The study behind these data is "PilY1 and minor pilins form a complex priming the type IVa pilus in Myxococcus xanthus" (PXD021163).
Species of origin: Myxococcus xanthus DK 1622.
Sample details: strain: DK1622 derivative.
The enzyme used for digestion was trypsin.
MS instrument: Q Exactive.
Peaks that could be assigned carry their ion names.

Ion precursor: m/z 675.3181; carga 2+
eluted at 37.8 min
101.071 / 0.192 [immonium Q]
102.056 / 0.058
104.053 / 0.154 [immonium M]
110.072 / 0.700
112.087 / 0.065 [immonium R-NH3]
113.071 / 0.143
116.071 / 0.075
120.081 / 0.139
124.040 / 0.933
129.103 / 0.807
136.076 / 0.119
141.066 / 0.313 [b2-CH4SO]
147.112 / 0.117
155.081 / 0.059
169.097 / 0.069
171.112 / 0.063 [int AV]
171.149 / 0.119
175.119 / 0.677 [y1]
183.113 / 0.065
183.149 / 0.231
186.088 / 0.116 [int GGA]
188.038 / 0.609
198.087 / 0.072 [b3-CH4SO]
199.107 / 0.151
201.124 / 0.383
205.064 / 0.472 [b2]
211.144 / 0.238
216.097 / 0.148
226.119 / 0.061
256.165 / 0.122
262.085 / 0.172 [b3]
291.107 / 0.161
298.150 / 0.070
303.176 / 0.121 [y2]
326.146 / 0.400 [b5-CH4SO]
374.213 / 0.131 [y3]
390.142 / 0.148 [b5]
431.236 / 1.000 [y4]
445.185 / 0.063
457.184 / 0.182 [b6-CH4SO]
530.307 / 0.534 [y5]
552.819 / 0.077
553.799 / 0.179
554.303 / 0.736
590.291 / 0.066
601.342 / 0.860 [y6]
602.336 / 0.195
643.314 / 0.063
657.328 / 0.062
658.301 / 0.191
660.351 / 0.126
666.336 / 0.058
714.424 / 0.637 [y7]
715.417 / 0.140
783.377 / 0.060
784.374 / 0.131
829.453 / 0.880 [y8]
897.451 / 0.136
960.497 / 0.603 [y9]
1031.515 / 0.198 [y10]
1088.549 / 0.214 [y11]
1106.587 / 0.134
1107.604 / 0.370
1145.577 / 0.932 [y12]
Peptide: GM[Oxidation]GGAMDLAVGAQR
Confidence: 0.99
PTMs: oxidation on M2; Monoisotopic mass: 1348.6228 Da; Mass error: -0.8 ppm; Matched intensity: 52%; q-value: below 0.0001; Protein match: 3-oxoacid CoA-transferase family, subunit B (MXAN_3789, Q1D5V2); Protein's organism: Myxococcus xanthus